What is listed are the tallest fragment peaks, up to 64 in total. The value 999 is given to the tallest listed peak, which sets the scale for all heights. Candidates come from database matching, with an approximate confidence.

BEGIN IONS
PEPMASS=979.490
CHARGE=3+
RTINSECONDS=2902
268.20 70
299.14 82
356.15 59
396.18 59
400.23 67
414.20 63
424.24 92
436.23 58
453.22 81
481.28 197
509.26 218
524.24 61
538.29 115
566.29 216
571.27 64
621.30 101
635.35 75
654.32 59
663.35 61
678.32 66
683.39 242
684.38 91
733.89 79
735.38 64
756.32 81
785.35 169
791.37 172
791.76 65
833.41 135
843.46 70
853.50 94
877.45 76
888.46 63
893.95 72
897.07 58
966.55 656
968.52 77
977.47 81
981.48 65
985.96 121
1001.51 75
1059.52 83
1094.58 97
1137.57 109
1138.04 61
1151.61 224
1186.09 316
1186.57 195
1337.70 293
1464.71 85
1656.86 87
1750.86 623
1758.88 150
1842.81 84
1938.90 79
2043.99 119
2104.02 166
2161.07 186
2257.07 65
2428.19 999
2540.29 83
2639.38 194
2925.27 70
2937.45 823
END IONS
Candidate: GP[Oxidation]AGPIGPP[Oxidation]GPAGQP[Oxidation]GDKGEGGAP[Oxidation]GLP[Oxidation]GIAGPR (confidence 0.60); or GPAGP[Oxidation]IGPP[Oxidation]GPAGQP[Oxidation]GDKGEGGAP[Oxidation]GLP[Oxidation]GIAGPR (confidence 0.10)
Too few site-determining ions to place the modification firmly.
Neutral mass: 2935.448 Da
Ion assignments (top candidate): y4+ 400.23, y7+ 683.39, y9+ 853.50, y10+ 966.55, y12+ 1094.58, y13+ 1151.61, y15+ 1337.70, y19+ 1750.86, y23+ 2104.02, y24+ 2161.07, y25++ 1137.57, y26++ 1186.09, y27+ 2428.19, b4+ 299.14, b5+ 396.18, b6+ 509.26, b7+ 566.29, b8+ 663.35, b10+ 833.41, b12+ 1001.51, b14+ 1186.57, b23++ 985.96, y25-NH3+ 2257.07, b18-H2O++ 791.37, a6+ 481.28, a7+ 538.29, a8+ 635.35, int P[Oxidation]GDK 414.20

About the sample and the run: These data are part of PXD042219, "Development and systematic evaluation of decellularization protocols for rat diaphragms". Source species: Rattus norvegicus. The study compares decellularization protocols for rat diaphragms using 1% or 0.1% sodium dodecyl sulfate or 4% sodium deoxycholate, applied by orbital shaking or retrograde perfusion through the vena cava. Decellularized matrices were assessed by DNA quantification, biomechanics, histology, electron microscopy and proteomics. The enzyme used for digestion was trypsin. Measured on impact II.